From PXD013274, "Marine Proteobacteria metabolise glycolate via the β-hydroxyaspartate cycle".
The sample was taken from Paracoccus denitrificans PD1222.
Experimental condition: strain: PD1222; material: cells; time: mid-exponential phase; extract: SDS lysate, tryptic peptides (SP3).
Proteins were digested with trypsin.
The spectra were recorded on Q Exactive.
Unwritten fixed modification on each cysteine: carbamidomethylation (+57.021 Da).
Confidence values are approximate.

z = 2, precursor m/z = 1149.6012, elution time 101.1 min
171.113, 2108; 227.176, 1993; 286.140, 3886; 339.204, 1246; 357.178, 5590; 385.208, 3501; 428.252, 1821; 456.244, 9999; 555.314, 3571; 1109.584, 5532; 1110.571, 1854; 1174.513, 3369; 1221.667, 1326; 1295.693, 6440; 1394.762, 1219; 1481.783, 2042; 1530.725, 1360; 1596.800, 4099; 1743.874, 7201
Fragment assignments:
| m/z | ion |
|---|---|
| 1109.58 | y10 |
| 1295.69 | y12 +SV |
| 1394.76 | y13 +V |
| 1481.78 | y14 +S |
| 1596.80 | y15 +D |
| 1743.87 | y16 +F |
| 171.11 | b2 +VA |
| 385.21 | b4 +VD |
| 456.24 | b5 +A |
| 555.31 | b6 +V |
| 428.25 | a5 |
| 286.14 | internal-AVD |
| 357.18 | internal-AVDA |
First choice: VAVDAVFDSVSVGTTFKDELAK [probable, 90%]
Mods: none | Calculated mass: 2297.1791 Da | Matched intensity: 84% | Protein's organism: Paracoccus denitrificans | Order not fixed by the main ion series: V1-A2, V3-D4, S11-V12, G13-K22